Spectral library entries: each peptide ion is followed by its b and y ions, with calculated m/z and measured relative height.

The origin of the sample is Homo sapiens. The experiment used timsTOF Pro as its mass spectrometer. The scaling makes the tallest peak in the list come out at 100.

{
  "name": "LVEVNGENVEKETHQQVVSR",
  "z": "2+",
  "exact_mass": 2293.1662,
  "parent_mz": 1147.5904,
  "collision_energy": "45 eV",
  "ions": {"342.202": [20, "b3"], "361.219": [73, "y3"], "555.314": [57, "b5"], "588.346": [20, "y5"], "716.405": [57, "y6"], "741.378": [100, "b7"], "853.464": [86, "y7"], "954.489": [45, "b9"], "954.512": [71, "y8"], "1211.649": [47, "y10"]}
}

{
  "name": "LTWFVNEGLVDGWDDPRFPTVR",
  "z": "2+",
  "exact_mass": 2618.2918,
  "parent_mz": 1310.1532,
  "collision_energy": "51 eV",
  "ions": {"548.287": [41, "b4"], "619.356": [20, "y5"], "872.510": [100, "y7"], "987.537": [61, "y8"], "1345.665": [18, "y11"]}
}

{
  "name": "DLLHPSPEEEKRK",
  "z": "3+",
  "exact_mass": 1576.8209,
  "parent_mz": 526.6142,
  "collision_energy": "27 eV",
  "ions": {"216.158": [28, "y3(2+)"], "229.118": [32, "b2"], "280.679": [21, "y4(2+)"], "303.214": [8, "y2"], "342.202": [35, "b3"], "345.201": [24, "y5(2+)"], "380.703": [14, "b7(2+)"], "409.722": [17, "y6(2+)"], "431.309": [17, "y3"], "445.224": [19, "b8(2+)"], "458.248": [52, "y7(2+)"], "479.261": [49, "b4"], "501.764": [35, "y8(2+)"], "550.291": [100, "y9(2+)"], "560.352": [78, "y4"], "618.820": [37, "y10(2+)"], "663.346": [20, "b6"], "675.362": [23, "y11(2+)"], "689.394": [26, "y5"], "716.365": [16, "b12(2+)"], "731.904": [13, "y12(2+)"], "818.437": [18, "y6"], "889.441": [17, "b8"], "915.489": [23, "y7"], "1002.521": [17, "y8"], "1018.484": [17, "b9"], "1099.574": [15, "y9"], "1147.527": [17, "b10"]}
}

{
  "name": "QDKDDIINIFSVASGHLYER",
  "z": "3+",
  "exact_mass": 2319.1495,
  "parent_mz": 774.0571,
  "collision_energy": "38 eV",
  "ions": {"244.093": [6, "b2"], "304.162": [31, "y2"], "359.188": [16, "y5(2+)"], "387.698": [34, "y6(2+)"], "414.709": [22, "b7(2+)"], "431.214": [12, "y7(2+)"], "466.733": [44, "y8(2+)"], "467.225": [26, "y3"], "471.730": [100, "b8(2+)"], "487.215": [7, "b4"], "516.267": [27, "y9(2+)"], "528.272": [36, "b9(2+)"], "559.783": [29, "y10(2+)"], "580.309": [46, "y4"], "601.806": [8, "b10(2+)"], "602.242": [46, "b5"], "633.317": [44, "y11(2+)"], "645.322": [16, "b11(2+)"], "689.859": [11, "y12(2+)"], "715.326": [38, "b6"], "717.368": [40, "y5"], "730.375": [16, "b13(2+)"], "746.881": [24, "y13(2+)"], "773.891": [44, "b14(2+)"], "774.389": [84, "y6"], "802.402": [7, "b15(2+)"], "803.423": [27, "y14(2+)"], "828.410": [26, "b7"], "861.421": [43, "y7"], "917.478": [32, "y16(2+)"], "927.473": [7, "b17(2+)"], "932.458": [58, "y8"], "942.453": [35, "b8"], "974.992": [47, "y17(2+)"], "1031.527": [26, "y9"], "1039.039": [22, "y18(2+)"], "1055.537": [13, "b9"], "1118.559": [39, "y10"], "1265.627": [13, "y11"], "1289.637": [13, "b11"], "1492.754": [7, "y13"]}
}

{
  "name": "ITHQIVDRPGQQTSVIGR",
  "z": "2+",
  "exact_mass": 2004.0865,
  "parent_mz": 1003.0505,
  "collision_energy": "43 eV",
  "ions": {"352.198": [100, "b3"], "632.373": [62, "y6"], "807.436": [74, "b7"], "963.537": [21, "b8"], "1042.564": [19, "y10"], "1117.611": [75, "b10"], "1198.665": [43, "y11"]}
}

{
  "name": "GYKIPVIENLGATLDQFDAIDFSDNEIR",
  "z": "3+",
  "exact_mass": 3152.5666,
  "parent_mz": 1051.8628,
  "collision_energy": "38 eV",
  "ions": {"417.246": [38, "y3"], "462.271": [56, "b4"], "498.225": [49, "y8(2+)"], "531.289": [49, "y4"], "592.837": [71, "b11(2+)"], "646.315": [66, "y5"], "658.392": [44, "b6"], "678.880": [49, "b13(2+)"], "721.333": [23, "y12(2+)"], "733.348": [34, "y6"], "735.422": [43, "b14(2+)"], "771.476": [29, "b7"], "785.363": [78, "y13(2+)"], "856.965": [52, "b16(2+)"], "880.416": [76, "y7"], "899.418": [83, "y15(2+)"], "900.519": [50, "b8"], "930.499": [56, "b17(2+)"], "949.942": [62, "y16(2+)"], "985.461": [58, "y17(2+)"], "988.012": [27, "b18(2+)"], "995.443": [74, "y8"], "1014.562": [12, "b9"], "1023.531": [55, "b19(2+)"], "1080.073": [100, "b20(2+)"], "1108.527": [44, "y9"], "1127.535": [49, "y20(2+)"], "1127.646": [51, "b10"], "1137.586": [38, "b21(2+)"], "1179.564": [12, "y10"], "1294.591": [58, "y11"], "1369.171": [52, "b25(2+)"], "1441.659": [29, "y12"]}
}

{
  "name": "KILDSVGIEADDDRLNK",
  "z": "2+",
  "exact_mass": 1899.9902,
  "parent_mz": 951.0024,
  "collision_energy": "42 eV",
  "ions": {"261.156": [100, "y2"], "355.270": [39, "b3"], "374.240": [33, "y3"], "470.297": [95, "b4"], "530.341": [96, "y4"], "557.329": [53, "b5"], "645.368": [46, "y5"], "656.398": [39, "b6"], "713.419": [88, "b7"], "760.395": [55, "y6"], "826.503": [87, "b8"], "875.422": [29, "y7"], "946.459": [22, "y8"], "955.546": [22, "b9"], "1075.501": [61, "y9"], "1141.610": [44, "b11"], "1188.585": [21, "y10"], "1245.607": [10, "y11"], "1256.637": [12, "b12"], "1344.675": [31, "y12"], "1371.664": [11, "b13"], "1431.707": [39, "y13"]}
}

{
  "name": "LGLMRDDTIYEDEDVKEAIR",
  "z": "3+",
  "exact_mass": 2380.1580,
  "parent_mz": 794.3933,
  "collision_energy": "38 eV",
  "ions": {"284.197": [8, "b3"], "358.227": [40, "y6(2+)"], "359.240": [53, "y3"], "415.740": [38, "y7(2+)"], "451.724": [19, "b8(2+)"], "480.261": [57, "y8(2+)"], "488.283": [100, "y4"], "508.266": [25, "b9(2+)"], "537.775": [27, "y9(2+)"], "571.338": [7, "b5"], "589.797": [33, "b10(2+)"], "602.296": [41, "y10(2+)"], "616.378": [25, "y5"], "654.319": [38, "b11(2+)"], "683.828": [25, "y11(2+)"], "686.365": [32, "b6"], "711.832": [16, "b12(2+)"], "715.446": [48, "y6"], "740.370": [34, "y12(2+)"], "776.353": [61, "b13(2+)"], "801.392": [36, "b7"], "830.473": [37, "y7"], "833.867": [51, "b14(2+)"], "902.440": [40, "b8"], "959.516": [57, "y8"], "983.971": [31, "y16(2+)"], "1015.524": [30, "b9"], "1049.491": [55, "y17(2+)"], "1074.543": [6, "y9"], "1106.034": [47, "y18(2+)"], "1134.544": [42, "y19(2+)"], "1178.587": [34, "b10"], "1203.585": [27, "y10"], "1366.649": [6, "y11"], "1422.657": [13, "b12"]}
}

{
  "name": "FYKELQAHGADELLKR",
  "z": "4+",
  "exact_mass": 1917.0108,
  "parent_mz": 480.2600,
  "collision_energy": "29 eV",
  "ions": {"303.214": [35, "y2"], "311.139": [22, "b2"], "416.298": [60, "y3"], "451.259": [39, "y8(2+)"], "519.788": [79, "y9(2+)"], "529.382": [60, "y4"], "555.307": [100, "y10(2+)"], "568.277": [9, "b4"], "573.291": [39, "b10(2+)"], "619.336": [54, "y11(2+)"], "658.425": [69, "y5"], "675.878": [35, "y12(2+)"], "681.361": [18, "b5"], "740.399": [70, "y13(2+)"], "773.452": [31, "y6"], "844.489": [10, "y7"], "901.510": [40, "y8"], "1038.569": [22, "y9"], "1109.606": [10, "y10"]}
}

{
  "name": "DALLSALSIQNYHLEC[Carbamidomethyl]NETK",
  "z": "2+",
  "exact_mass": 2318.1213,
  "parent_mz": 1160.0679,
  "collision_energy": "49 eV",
  "ions": {"248.160": [90, "y2"], "300.155": [73, "b3"], "377.203": [84, "y3"], "413.239": [55, "b4"], "491.246": [46, "y4"], "500.271": [60, "b5"], "571.309": [84, "b6"], "651.277": [92, "y5"], "684.393": [100, "b7"], "771.425": [64, "b8"], "780.319": [69, "y6"], "884.509": [43, "b9"], "893.403": [58, "y7"], "1030.462": [49, "y8"], "1307.568": [40, "y10"], "1426.733": [22, "b13"], "1435.627": [35, "y11"], "1548.711": [42, "y12"], "1635.743": [38, "y13"]}
}